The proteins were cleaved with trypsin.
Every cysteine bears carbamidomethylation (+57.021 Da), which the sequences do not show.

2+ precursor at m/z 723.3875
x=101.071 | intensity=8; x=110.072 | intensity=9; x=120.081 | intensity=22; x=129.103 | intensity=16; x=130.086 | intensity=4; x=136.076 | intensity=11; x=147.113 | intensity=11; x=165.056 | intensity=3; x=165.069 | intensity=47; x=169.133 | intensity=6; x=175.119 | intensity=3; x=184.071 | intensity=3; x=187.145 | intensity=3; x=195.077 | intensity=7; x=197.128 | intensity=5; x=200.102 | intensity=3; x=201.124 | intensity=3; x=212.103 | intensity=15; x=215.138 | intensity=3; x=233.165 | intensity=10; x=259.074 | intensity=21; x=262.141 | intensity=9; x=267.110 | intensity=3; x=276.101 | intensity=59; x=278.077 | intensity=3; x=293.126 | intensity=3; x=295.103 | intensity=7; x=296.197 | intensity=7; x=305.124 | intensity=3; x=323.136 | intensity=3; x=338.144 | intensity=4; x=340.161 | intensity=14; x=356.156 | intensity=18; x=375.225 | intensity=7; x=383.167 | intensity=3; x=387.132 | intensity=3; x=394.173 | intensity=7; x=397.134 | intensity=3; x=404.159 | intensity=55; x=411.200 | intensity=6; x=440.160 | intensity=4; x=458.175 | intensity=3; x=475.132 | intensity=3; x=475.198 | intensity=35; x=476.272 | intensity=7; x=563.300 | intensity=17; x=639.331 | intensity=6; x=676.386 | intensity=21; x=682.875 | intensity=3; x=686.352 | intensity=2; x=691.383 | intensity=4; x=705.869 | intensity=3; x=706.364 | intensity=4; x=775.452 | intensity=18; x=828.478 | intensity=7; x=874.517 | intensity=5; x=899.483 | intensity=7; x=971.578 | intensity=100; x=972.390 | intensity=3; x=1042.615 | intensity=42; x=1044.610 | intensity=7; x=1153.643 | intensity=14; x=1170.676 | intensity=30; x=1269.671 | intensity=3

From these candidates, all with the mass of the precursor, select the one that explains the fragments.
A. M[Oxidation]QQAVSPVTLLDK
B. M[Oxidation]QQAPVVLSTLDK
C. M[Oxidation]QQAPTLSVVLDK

Candidate B.

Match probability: 99%
Peak annotations:
| m/z | ion |
|---|---|
| 101.071 | imm Q |
| 129.103 | y1-H2O |
| 130.086 | y1-NH3 |
| 147.113 | y1 |
| 169.133 | int. PV-CO |
| 187.145 | int. TL-CO |
| 197.128 | int. PV |
| 200.102 | int. QA |
| 201.124 | int. LS |
| 212.103 | b2-CH4SO |
| 215.138 | int. TL |
| 259.074 | b2-NH3 |
| 262.141 | y2 |
| 276.101 | b2 |
| 296.197 | int. PVV |
| 340.161 | b3-CH4SO |
| 375.225 | y3 |
| 387.132 | b3-NH3 |
| 404.159 | b3 |
| 411.200 | b4-CH4SO |
| 458.175 | b4-NH3 |
| 475.198 | b4 |
| 476.272 | y4 |
| 563.300 | y5 |
| 676.386 | y6 |
| 691.383 | p-CH4SO++ |
| 775.452 | y7 |
| 874.517 | y8 |
| 971.578 | y9 |
| 1042.615 | y10 |
| 1153.643 | y11-NH3 |
| 1170.676 | y11 |